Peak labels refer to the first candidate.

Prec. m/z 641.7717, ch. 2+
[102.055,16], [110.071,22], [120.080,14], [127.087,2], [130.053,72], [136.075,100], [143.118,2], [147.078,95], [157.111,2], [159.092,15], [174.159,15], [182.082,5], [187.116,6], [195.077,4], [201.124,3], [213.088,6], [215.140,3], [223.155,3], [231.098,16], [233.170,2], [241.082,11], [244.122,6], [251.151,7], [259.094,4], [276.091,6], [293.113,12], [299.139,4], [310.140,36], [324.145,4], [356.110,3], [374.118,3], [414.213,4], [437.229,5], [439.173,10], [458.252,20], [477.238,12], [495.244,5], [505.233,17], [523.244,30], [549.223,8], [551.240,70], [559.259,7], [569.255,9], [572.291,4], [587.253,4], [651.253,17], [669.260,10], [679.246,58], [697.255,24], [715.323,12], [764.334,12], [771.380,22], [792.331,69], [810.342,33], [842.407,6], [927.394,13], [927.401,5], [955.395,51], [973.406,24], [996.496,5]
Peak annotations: a_1 (102.055), imm. H (110.071), imm. Y (136.075), y_1 (147.078), imm. W (159.092), int. HL-CO (223.155), a_2 (231.098), b_2-H2O (241.082), int. HL (251.151), b_2 (259.094), y_2-NH3 (293.113), y_2 (310.140), int. WH (324.145), b_3-H2O (356.110), b_3 (374.118), int. HLY (414.213), int. WHL (437.229), int. DWH (439.173), y_4-NH3 (569.255), a_5 (669.260), b_5-H2O (679.246), b_5 (697.255), b_6-H2O (792.331), b_6 (810.342), b_7-H2O (955.395), b_7 (973.406)
Rank 1: EEDWHLYYQ 50%; alternatively EEDWHIYYQ 50%
I/L variants: identical fragment masses.

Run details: Proteins were digested with trypsin.